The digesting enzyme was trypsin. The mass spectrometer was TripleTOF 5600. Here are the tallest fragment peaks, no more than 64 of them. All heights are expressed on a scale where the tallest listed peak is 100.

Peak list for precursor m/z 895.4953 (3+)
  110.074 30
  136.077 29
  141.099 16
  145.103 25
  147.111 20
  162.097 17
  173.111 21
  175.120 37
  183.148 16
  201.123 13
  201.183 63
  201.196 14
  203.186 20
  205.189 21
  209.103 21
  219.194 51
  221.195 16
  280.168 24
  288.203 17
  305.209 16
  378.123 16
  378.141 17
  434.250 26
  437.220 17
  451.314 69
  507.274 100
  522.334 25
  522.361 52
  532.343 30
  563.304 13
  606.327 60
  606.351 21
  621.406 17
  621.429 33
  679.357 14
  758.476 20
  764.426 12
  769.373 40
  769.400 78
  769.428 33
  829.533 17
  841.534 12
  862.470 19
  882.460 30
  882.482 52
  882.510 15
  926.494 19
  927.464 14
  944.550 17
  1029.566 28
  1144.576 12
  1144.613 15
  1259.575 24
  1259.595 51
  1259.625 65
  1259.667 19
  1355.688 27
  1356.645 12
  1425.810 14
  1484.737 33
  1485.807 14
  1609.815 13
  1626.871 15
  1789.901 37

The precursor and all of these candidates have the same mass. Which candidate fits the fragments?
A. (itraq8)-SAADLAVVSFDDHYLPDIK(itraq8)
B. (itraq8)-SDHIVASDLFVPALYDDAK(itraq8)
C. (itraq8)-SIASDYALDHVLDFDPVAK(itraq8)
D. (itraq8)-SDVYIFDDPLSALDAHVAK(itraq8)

D fits best. The matched b and y ions number 2 for A, 3 for B, 3 for C and 15 for D.

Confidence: secure, 99%
Labelled peaks: Imm-H (110.07), Imm-Y (136.08), intact tag (305.21), y1 (451.31), b2 (507.27), y2 (522.36), b3 (606.35), y3 (621.43), y4 (758.48), b4 (769.40), y5 (829.53), b5 (882.48), y6 (944.55), b6 (1029.57), b7 (1144.58), b8 (1259.60), b9 (1356.65), y11 (1425.81), b12-H2O (1609.82)